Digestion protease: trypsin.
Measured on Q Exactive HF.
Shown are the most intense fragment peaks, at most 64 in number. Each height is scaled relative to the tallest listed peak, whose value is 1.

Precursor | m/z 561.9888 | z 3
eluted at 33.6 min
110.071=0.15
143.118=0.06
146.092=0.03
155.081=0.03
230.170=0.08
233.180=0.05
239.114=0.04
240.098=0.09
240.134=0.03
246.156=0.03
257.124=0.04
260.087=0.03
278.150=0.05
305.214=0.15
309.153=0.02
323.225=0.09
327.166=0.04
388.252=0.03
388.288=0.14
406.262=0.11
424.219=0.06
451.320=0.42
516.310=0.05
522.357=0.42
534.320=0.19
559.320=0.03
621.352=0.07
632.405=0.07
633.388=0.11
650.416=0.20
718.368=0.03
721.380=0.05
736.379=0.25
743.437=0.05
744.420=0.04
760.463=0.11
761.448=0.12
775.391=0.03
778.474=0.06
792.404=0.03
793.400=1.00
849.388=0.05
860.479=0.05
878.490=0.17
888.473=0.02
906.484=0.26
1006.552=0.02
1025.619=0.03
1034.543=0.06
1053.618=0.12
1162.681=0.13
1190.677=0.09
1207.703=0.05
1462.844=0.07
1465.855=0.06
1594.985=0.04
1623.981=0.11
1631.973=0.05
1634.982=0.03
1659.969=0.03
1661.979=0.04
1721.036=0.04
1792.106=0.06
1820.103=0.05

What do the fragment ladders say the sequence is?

The precursor at m/z 561.9888, charge 3+, has a neutral mass of 1682.945 Da.

Reading from the C-terminal end, the y series starts at water plus a proton (19.018):
y1 451.320: +432.302 = K(+304.21)
y2 522.357: +71.037 = A
y3 650.416: +128.059 = Q
y4 778.474: +128.058 = Q
From the end of the y ladder to the whole peptide (MH+): 905.48 = residues left unassigned

Starting from a proton (1.007), the b series reads from the N-terminus:
b1 406.262: +405.255 = T with the terminal +304.21
b2 534.320: +128.058 = Q
b3 621.352: +87.032 = S
b4 736.379: +115.027 = D
b5 793.400: +57.021 = G
b6 906.484: +113.084 = L/I
b7 1034.543: +128.059 = Q
MH+ less water exceeds the last b ion by 631.40, corresponding to residues left unassigned

Spectrum assigned to (+304.21)-TQSDGIQQAK(+304.21) (calc. 1682.945 Da). These steps cannot tell L from I.

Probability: 99%
Peaks accounted for:
  451.320 y1 +K(+304.21)
  522.357 y2 +A
  650.416 y3 +Q
  778.474 y4 +Q
  406.262 b1 +(+304.21)-T
  534.320 b2 +Q
  621.352 b3 +S
  736.379 b4 +D
  793.400 b5 +G
  906.484 b6 +I
  1034.543 b7 +Q
  632.405 y3-H2O
  633.388 y3-NH3
  760.463 y4-H2O
  761.448 y4-NH3
  516.310 b2-H2O
  718.368 b4-H2O
  775.391 b5-H2O
  888.473 b6-H2O
  878.490 a6
  1006.552 a7
  257.124 int. QQ
  260.087 int. SDG
  305.214 cleaved tag